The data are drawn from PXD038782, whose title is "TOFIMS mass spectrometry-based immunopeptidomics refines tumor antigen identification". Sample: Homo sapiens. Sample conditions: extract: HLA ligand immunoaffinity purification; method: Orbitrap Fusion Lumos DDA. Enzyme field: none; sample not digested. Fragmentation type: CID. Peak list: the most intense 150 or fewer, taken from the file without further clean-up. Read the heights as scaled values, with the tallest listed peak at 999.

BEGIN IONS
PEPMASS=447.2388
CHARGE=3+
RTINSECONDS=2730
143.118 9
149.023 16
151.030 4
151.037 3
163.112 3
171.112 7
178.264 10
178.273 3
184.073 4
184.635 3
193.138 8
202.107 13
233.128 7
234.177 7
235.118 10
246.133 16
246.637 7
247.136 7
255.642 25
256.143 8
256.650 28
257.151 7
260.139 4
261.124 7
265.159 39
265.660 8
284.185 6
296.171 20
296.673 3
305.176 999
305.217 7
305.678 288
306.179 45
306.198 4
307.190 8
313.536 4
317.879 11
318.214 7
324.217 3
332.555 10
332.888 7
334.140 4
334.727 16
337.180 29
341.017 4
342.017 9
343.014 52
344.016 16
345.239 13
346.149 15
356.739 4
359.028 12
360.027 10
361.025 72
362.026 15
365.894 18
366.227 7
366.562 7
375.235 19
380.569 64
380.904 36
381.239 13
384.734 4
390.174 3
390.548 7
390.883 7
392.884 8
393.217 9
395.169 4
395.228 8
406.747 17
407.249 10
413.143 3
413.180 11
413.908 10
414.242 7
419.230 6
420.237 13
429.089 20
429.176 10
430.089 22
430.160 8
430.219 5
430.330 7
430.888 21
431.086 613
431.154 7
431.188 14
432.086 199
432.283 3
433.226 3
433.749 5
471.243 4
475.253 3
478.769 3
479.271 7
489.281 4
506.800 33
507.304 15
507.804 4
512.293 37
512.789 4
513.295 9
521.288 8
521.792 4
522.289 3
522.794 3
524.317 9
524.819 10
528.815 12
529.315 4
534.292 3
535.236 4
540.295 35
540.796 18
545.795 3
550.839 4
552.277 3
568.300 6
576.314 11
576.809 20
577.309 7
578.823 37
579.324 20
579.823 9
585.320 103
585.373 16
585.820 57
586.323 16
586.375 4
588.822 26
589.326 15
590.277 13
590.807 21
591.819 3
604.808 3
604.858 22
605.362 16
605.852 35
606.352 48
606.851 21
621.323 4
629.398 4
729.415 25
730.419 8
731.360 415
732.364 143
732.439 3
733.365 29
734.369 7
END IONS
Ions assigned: 305.176 y5^2, 731.360 b6, 305.678 y5^2 isotope, 732.364 b6 isotope, 306.179 y5^2 2nd isotope, 512.293 y4, 540.295 y9^2, 733.365 b6 2nd isotope, 256.650 y4^2, 588.822 y10^2, 296.171 y5-H2O^2, 375.235 y3, 540.796 y9^2 isotope, 589.326 y10^2 isotope, 235.118 internal PH, 393.217 y10^3 isotope, 513.295 y4 isotope, 392.884 y10^3, 233.128 a2, 261.124 b2, 257.151 y4^2 isotope, 734.369 b6 3rd isotope, 568.300 internal PIEID, 419.230 y7^2, 471.243 internal IEID, 296.673 y5-H2O^2 isotope
Assignment: YPIEIDPHRTV, 95%
Elemental formula: C61H94N16O18
Monoisotopic mass: 1338.6932 Da
Share of listed intensity explained: 48%
Backbone bonds with an ion: 6 of 10
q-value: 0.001
Measured neutral mass: 1338.695 Da
Order taken from the database: I3-E4, I5-D6, R9-V11